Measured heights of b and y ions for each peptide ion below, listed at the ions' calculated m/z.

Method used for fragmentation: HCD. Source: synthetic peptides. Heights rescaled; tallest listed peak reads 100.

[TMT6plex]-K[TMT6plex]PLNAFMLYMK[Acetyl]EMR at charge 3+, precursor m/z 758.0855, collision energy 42
175.119 30 y1
294.218 21 b1 2+
306.159 43 y2
342.744 9 b2 2+
399.286 17 b3 2+
435.202 7 y3
456.308 100 b4 2+
491.826 83 b5 2+
565.360 77 b6 2+
587.428 41 b1
605.308 14 y4
630.881 51 b7 2+
687.423 26 b8 2+
736.348 23 y5
768.954 5 b9 2+
797.565 5 b3
899.411 31 y6
911.608 12 b4
982.645 7 b5
1012.495 22 y7
1143.536 22 y8
1290.604 10 y9
1361.641 9 y10
1475.684 5 y11
1685.821 8 y13

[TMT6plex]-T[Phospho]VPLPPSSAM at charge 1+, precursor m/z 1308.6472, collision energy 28
411.184 18 b1
510.253 53 b2
589.265 78 y6
720.389 100 b4
799.402 74 y8
817.442 5 b5
898.470 17 y9
1159.596 7 b9

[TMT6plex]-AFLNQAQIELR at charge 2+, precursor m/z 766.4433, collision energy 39
175.119 83 y1
288.203 100 y2
301.207 86 b1
448.276 71 b2
530.330 7 y4
561.360 36 b3
658.388 11 y5
675.403 41 b4
729.425 18 y6
803.461 41 b5
857.484 23 y7
874.498 40 b6
971.527 32 y8
1002.557 39 b7
1084.611 25 y9
1115.641 12 b8
1231.679 40 y10
1244.684 12 b9

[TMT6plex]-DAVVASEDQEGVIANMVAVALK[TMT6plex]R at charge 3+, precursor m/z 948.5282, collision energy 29
175.119 33 y1
345.197 33 b1
416.234 33 b2
443.805 11 y6 2+
515.303 89 b3
614.371 100 b4
651.400 22 y10 2+
685.408 100 b5
707.942 44 y11 2+
716.498 33 y4
772.440 33 b6
785.987 44 y13 2+
815.566 22 y5
850.508 11 y14 2+
886.604 56 y6
901.483 56 b7
914.537 56 y15 2+
972.051 33 y16 2+
985.672 56 y7
1016.510 78 b8
1036.572 11 y17 2+
1080.088 56 y18 2+
1115.607 56 y19 2+
1144.568 22 b9
1165.141 56 y20 2+
1214.675 22 y21 2+
1230.755 67 y9
1250.194 22 y22 2+
1273.611 22 b10
1301.792 89 y10
1330.632 44 b11
1335.233 22 b22 2+
1414.877 56 y11
1429.701 44 b12
1570.966 11 y13

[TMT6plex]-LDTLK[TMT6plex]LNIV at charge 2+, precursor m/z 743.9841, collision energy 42
231.170 12 y2
343.254 37 b1
458.281 100 b2
515.339 55 b5 2+
559.329 47 b3
571.881 27 b6 2+
628.903 84 b7 2+
672.413 37 b4
685.445 10 b8 2+
815.555 13 y5
928.639 4 y6
1029.671 10 b5
1142.755 1 b6
1144.714 4 y8

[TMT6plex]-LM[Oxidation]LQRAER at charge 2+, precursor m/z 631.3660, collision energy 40
175.119 100 y1
304.162 7 y2
343.254 35 b1
375.199 11 y3
386.725 4 y6 2+
490.290 5 b2
531.300 2 y4
544.310 4 b7 2+
659.358 4 y5
772.442 5 y6

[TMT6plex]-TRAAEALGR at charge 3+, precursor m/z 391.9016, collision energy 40
173.116 2 y3 2+
175.119 100 y1
232.140 38 y2
244.163 28 b2 2+
279.682 6 b3 2+
315.200 4 b4 2+
331.218 13 b1
345.224 32 y3
379.722 66 b5 2+
415.240 44 b6 2+
416.262 74 y4
422.243 7 y8 2+
471.782 13 b7 2+
500.293 21 b8 2+
545.304 33 y5
616.341 23 y6
687.378 23 y7
758.436 10 b5
829.473 8 b6

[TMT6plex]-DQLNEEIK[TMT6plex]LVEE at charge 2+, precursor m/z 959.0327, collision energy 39
148.060 1 y1
345.197 100 b1
473.256 72 b2
586.340 28 b3
700.383 28 b4
714.909 52 b8 2+
771.451 25 b9 2+
820.985 11 b10 2+
829.425 31 b5
846.513 17 y5
885.506 5 b11 2+
958.468 58 b6
1071.552 23 b7
1217.683 2 y8
1331.726 3 y9

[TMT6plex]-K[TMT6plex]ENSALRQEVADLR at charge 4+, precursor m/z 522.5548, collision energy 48
175.119 40 y1
288.203 100 y2
294.218 2 b1 2+
358.739 4 b2 2+
403.230 2 y3
415.760 9 b3 2+
419.927 1 b7 3+
459.276 14 b4 2+
474.267 3 y4
494.795 12 b5 2+
505.628 5 b9 3+
538.651 1 b10 3+
551.337 6 b6 2+
562.330 1 b11 3+
573.336 3 y5
600.672 2 b12 3+
629.388 3 b7 2+
702.378 2 y6
830.437 2 y7

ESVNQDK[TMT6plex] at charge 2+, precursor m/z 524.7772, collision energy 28
217.082 9 b2
316.150 7 b3
367.206 55 y4 2+
376.276 46 y1
416.740 35 y5 2+
430.193 11 b4
460.256 8 y6 2+
491.303 100 y2
558.252 8 b5
619.361 47 y3
673.279 3 b6
733.404 51 y4
832.473 4 y5

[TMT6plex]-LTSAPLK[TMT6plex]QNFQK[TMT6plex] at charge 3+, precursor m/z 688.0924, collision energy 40
343.254 100 b1
376.276 96 y1
444.302 31 b2
504.334 45 y2
531.334 66 b3
585.387 26 b7 2+
602.371 89 b4
625.885 18 y6 2+
649.416 20 b8 2+
651.403 34 y3
706.437 34 b9 2+
730.953 72 y8 2+
765.446 58 y4
766.472 31 y9 2+
812.508 20 b6
844.001 18 b11 2+
860.512 39 y11 2+
893.504 34 y5
1250.762 21 y6

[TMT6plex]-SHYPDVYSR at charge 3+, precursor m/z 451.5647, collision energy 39
175.119 39 y1
227.634 12 b2 2+
262.151 6 y2
317.202 33 b1
368.685 11 y6 2+
415.206 5 b5 2+
425.214 17 y3
454.261 100 b2
524.283 46 y4
617.324 12 b3
639.310 37 y5
714.377 12 b4
736.362 39 y6

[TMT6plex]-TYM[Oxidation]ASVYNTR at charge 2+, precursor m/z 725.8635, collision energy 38
175.119 89 y1
276.167 19 y2
331.218 100 b1
390.210 11 y3
494.281 34 b2
553.273 11 y4
641.317 7 b3
652.341 13 y5
712.354 6 b4
739.373 14 y6
799.386 10 b5
810.410 22 y7
898.454 8 b6
957.446 2 y8
1061.517 3 b7
1120.509 2 y9
1175.560 2 b8